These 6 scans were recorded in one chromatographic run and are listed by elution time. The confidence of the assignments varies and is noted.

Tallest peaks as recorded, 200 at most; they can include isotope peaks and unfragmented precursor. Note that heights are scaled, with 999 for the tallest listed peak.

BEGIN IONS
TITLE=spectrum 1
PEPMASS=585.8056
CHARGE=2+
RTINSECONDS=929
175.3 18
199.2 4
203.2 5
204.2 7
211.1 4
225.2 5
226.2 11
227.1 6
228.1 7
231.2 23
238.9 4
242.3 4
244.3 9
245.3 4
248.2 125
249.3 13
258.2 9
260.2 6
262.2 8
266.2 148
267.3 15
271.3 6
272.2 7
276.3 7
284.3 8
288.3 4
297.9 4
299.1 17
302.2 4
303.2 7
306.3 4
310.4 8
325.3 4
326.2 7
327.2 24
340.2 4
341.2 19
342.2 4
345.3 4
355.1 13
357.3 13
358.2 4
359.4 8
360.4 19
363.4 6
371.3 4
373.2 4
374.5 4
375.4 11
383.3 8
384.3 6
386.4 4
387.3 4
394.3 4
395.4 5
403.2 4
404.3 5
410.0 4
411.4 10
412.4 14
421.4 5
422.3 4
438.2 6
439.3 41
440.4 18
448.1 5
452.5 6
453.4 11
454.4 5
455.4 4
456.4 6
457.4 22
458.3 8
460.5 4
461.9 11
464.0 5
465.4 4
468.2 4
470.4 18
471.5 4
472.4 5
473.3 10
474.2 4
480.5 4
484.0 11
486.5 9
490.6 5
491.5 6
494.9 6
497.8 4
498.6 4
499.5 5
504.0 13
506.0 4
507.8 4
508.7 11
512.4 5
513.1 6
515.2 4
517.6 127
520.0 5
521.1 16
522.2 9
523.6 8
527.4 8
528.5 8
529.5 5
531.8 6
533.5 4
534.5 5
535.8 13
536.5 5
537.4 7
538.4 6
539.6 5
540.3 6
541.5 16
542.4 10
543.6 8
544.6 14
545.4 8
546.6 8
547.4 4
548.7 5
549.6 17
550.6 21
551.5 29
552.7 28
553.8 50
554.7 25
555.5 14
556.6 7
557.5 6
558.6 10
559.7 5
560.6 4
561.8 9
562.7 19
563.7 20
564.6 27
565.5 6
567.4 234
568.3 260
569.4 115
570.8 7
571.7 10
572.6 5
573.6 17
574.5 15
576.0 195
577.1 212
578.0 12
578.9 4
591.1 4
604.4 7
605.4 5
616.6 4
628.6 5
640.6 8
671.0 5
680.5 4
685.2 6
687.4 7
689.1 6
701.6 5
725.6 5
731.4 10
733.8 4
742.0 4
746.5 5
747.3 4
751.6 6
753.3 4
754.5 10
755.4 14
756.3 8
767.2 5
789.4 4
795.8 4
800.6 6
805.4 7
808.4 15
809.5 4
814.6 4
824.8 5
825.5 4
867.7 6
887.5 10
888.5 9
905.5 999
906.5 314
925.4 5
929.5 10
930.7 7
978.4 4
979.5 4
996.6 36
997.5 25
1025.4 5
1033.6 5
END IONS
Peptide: HKPGFLSNDR
Confidence: almost certain
Matched intensity: 51% | Measured neutral mass: 1169.597 Da
Explained peaks:
y8	905.5
y8 isotope	906.5
b5	567.4
precursor-H2O^2+	577.1
b2	266.2
y9^2+	517.6
b2-H2O	248.2
b9	996.6
b9 isotope	997.5

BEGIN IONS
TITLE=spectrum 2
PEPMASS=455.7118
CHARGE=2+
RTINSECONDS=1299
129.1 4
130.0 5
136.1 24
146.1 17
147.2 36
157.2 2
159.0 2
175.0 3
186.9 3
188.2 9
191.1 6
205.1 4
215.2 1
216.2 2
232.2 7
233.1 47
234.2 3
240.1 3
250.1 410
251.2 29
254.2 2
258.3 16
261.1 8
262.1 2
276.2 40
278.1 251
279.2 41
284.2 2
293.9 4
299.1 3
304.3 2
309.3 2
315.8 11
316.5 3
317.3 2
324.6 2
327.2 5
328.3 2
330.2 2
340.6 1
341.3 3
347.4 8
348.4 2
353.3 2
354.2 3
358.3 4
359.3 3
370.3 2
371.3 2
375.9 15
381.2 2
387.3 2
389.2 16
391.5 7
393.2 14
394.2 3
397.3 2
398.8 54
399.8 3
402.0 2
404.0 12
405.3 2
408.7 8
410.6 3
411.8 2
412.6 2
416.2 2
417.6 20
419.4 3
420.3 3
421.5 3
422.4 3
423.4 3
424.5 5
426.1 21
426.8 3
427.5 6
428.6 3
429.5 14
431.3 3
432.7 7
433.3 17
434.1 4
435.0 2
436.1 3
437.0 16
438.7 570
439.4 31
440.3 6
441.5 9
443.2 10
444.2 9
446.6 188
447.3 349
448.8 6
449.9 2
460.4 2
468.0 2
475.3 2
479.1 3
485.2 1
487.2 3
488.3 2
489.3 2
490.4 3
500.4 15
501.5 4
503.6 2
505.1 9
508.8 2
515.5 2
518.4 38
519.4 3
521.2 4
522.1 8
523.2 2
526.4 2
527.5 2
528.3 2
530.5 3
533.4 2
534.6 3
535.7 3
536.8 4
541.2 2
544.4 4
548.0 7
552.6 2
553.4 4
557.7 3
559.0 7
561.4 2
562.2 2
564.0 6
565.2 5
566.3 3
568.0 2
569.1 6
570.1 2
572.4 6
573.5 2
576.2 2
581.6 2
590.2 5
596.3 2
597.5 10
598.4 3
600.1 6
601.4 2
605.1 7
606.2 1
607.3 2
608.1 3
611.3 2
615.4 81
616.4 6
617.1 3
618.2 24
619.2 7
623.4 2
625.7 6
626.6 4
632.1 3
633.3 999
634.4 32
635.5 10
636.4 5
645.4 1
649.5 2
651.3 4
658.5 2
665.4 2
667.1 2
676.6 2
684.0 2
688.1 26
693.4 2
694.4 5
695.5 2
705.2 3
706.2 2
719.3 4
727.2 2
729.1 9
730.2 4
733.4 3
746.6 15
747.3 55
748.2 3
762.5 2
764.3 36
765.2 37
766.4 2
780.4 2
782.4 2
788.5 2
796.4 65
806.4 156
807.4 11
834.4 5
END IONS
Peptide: NYDELEK
Confidence: almost certain
Matched intensity: 53% | Measured neutral mass: 909.409 Da
Explained peaks:
y5	633.3
a2	250.1
b2	278.1
precursor-H2O^2+	446.6
y5-H2O	615.4
y6	796.4
b6-NH3	747.3
y6^2+	398.8
y2	276.2
y4	518.4
y1	147.2
b6	764.3
y5 isotope	634.4
immonium Y	136.1
b5-NH3	618.2
b5-NH3 isotope	619.2
y5-H2O isotope	616.4
y4 isotope	519.4
b6-NH3 isotope	748.2

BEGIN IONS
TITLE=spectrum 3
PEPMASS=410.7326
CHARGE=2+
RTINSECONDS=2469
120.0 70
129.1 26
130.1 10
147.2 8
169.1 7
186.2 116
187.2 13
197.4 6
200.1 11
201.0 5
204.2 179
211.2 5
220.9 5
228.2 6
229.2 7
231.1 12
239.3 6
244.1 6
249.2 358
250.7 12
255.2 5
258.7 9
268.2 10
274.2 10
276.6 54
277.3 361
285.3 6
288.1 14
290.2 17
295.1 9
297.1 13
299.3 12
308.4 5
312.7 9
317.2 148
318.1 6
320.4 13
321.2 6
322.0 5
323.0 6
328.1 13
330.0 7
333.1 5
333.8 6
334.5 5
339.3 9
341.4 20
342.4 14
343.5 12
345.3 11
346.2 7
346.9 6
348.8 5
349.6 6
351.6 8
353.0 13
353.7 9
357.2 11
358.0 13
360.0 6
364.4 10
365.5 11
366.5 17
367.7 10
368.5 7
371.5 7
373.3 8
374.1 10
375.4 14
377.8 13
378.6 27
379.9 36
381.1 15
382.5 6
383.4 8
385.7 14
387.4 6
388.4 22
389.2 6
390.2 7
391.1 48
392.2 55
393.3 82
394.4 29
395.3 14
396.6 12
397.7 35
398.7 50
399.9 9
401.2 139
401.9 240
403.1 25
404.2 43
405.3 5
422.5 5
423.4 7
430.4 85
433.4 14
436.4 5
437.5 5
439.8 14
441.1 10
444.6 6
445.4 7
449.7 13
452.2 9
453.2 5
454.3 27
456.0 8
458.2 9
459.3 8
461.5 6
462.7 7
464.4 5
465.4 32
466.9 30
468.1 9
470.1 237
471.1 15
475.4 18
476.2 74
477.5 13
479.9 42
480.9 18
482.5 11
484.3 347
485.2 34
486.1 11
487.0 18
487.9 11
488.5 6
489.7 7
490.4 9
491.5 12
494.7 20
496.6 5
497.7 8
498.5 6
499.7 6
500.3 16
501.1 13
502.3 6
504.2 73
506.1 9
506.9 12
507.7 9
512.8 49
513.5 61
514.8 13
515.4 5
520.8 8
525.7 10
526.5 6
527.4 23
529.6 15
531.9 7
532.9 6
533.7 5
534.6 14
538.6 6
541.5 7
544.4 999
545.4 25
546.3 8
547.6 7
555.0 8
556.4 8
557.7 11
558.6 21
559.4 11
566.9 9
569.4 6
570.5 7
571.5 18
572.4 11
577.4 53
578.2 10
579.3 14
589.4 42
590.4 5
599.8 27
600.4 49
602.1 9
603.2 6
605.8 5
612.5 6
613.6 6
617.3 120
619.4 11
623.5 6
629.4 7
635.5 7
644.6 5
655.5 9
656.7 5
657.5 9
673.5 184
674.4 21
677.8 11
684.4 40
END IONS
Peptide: FENILGK
Confidence: almost certain
Matched intensity: 48% | Measured neutral mass: 819.451 Da
Explained peaks:
y5	544.4
b2	277.3
a2	249.2
precursor-H2O^2+	401.9
y6	673.5
y2	204.2
y3	317.2
b5	617.3
y2-H2O	186.2
y4	430.4
b4	504.2
b5-NH3	600.4
b3	391.1
y1-H2O	129.1
y5 isotope	545.4
y5-NH3	527.4

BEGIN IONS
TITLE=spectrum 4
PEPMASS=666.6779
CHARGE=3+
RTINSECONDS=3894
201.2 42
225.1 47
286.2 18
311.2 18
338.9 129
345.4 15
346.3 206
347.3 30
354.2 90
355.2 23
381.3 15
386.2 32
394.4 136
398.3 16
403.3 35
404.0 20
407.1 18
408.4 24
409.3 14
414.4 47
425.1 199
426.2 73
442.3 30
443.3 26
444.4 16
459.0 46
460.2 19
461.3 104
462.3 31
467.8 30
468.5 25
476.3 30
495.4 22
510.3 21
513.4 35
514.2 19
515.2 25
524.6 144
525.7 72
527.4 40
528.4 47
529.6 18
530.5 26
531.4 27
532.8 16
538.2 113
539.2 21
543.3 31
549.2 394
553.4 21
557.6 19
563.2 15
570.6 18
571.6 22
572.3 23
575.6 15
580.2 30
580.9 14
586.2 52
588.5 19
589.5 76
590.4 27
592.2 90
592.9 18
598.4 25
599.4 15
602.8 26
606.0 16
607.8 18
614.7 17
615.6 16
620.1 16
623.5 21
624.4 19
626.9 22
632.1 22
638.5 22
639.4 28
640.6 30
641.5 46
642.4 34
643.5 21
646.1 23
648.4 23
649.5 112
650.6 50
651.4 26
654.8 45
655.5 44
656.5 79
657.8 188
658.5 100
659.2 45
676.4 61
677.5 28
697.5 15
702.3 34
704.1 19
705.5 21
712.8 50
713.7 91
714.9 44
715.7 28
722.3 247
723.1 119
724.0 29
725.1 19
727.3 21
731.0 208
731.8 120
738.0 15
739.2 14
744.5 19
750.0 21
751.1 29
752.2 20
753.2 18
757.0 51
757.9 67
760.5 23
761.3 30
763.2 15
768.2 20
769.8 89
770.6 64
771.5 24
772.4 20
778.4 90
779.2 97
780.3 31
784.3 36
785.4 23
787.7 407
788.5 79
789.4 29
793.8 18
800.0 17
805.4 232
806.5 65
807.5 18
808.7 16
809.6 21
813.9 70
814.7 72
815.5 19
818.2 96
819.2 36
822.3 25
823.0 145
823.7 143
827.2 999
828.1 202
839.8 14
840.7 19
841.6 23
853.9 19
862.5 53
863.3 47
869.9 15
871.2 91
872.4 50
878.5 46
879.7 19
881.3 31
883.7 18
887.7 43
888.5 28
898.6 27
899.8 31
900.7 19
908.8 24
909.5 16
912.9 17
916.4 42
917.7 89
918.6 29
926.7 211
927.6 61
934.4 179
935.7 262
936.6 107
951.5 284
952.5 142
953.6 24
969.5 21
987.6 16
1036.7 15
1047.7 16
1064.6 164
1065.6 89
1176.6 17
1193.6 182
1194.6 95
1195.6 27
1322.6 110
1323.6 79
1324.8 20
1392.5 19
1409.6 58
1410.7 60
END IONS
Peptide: (-17.03)-QLEALQRELEESKDAQK
Confidence: almost certain
Matched intensity: 45% | Measured neutral mass: 1997.012 Da
Explained peaks:
b14^2+	827.2
y13^2+	787.7
y14^3+	549.2
b8	951.5
y7	805.4
b16^2+	926.7
y12^2+	731.0
y3	346.3
b4	425.1
b10	1193.6
y8	934.4
b9	1064.6
y14^2+	823.0
b8 isotope	952.5
y6^2+	338.9
b5	538.2
b11	1322.6
y4	461.3
b10 isotope	1194.6
y15^3+	592.2
y13-H2O^2+	778.4
b3	354.2
b13^2+	769.8
b9 isotope	1065.6
b11 isotope	1323.6
b4 isotope	426.2
y7 isotope	806.5
y6	676.4
b2	225.1
y4 isotope	462.3
b8^2+	476.3
y6 isotope	677.5
b6-H2O	648.4
b3 isotope	355.2
b5 isotope	539.2

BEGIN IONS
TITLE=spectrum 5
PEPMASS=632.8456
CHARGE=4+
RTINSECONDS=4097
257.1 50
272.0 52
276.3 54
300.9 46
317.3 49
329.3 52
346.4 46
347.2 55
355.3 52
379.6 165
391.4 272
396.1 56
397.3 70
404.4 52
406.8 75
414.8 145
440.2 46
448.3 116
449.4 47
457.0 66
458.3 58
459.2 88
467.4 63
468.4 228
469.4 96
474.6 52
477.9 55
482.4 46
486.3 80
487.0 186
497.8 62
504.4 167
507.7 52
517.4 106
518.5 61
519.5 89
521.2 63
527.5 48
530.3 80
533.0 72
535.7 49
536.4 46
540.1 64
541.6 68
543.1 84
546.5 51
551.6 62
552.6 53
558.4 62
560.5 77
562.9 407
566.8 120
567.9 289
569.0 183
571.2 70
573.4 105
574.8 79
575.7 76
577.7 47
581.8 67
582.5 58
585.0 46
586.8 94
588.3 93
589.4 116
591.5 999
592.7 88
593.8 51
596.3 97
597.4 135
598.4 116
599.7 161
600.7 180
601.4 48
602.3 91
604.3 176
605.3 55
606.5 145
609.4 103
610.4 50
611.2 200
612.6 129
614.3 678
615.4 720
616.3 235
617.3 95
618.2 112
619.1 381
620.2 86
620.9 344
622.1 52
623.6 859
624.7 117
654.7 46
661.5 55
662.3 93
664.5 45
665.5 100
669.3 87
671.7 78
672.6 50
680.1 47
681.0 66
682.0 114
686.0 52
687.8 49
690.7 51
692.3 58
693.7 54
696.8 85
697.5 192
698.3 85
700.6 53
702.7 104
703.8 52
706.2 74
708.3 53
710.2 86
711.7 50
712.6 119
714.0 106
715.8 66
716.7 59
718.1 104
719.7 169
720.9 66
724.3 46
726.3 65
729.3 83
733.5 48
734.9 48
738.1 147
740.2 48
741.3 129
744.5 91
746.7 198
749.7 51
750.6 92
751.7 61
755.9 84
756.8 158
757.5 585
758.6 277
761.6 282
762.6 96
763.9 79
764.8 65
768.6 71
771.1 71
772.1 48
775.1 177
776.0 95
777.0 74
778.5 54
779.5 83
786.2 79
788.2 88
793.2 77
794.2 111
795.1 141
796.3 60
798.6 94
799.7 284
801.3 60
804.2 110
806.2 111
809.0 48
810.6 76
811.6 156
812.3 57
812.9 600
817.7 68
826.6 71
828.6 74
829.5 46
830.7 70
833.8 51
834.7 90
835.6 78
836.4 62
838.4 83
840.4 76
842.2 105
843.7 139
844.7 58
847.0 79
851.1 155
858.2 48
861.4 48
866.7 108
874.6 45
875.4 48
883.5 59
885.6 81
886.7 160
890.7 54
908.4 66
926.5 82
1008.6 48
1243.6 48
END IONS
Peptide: LMPVKQEVDM(+15.99)SSLILAPM(+15.99)PGVLK
Confidence: more likely than not
Could also be: LM(+15.99)PVKQEVDMSSLILAPM(+15.99)PGVLK (less likely)
The site of the modification is ambiguous.
Measured neutral mass: 2527.353 Da
Explained peaks under the best match:
y7	757.5
y12-H2O^2+	619.1
y7 isotope	758.6
b6	697.5
b16^2+	886.7
b15^2+	851.1
b13^2+	738.1
b6 isotope	698.3
y8	828.6
b7	826.6
y8 isotope	829.5

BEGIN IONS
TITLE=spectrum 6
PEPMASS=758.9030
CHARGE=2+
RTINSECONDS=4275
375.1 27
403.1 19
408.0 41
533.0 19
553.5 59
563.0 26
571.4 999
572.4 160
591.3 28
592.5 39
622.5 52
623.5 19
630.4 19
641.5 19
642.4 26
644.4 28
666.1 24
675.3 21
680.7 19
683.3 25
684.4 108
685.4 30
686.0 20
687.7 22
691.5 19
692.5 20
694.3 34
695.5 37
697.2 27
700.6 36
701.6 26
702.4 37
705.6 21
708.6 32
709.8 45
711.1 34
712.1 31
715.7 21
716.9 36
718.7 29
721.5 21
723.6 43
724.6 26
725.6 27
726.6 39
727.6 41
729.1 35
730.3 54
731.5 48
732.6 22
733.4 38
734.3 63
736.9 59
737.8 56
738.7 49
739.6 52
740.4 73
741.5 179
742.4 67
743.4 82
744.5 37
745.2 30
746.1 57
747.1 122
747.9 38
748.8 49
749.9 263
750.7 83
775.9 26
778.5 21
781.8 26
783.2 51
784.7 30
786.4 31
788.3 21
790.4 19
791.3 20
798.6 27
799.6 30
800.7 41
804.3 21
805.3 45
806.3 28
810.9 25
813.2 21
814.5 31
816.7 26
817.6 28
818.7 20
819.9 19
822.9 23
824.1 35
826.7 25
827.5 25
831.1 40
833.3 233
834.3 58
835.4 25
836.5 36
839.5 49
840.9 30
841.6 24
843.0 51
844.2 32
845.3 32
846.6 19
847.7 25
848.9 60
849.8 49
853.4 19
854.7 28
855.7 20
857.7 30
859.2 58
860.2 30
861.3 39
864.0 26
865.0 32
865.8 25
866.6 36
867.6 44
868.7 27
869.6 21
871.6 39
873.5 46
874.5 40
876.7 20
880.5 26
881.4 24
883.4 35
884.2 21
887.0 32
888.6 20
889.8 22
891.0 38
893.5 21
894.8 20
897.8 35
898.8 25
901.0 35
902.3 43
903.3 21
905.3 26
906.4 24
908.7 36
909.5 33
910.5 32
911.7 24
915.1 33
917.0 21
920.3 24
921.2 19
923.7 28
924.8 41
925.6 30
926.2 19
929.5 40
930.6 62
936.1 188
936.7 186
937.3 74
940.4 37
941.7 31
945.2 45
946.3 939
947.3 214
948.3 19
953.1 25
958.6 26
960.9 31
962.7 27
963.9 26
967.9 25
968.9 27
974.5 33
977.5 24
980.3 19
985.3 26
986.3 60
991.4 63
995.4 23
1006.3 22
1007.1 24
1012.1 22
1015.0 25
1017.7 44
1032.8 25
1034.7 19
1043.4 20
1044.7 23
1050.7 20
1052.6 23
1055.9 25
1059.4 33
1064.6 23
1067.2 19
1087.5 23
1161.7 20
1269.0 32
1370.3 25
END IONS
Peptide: (+42.01)-VDVSQYVLPPETK
Confidence: more likely than not
Measured neutral mass: 1515.791 Da
Explained peaks:
y5 or b5	571.4
y8	946.3
precursor-H2O^2+	749.9
b7	833.3
y8 isotope	947.3
y6	684.4
b6	734.3
b7 isotope	834.3
y6 isotope	685.4

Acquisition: The specimen is from Magallana gigas. Recorded for this sample: material: gill mitochondria. Cleaved with trypsin. Precursors were fragmented using CID. Low-resolution MS/MS; allow 0.5 m/z on fragment masses.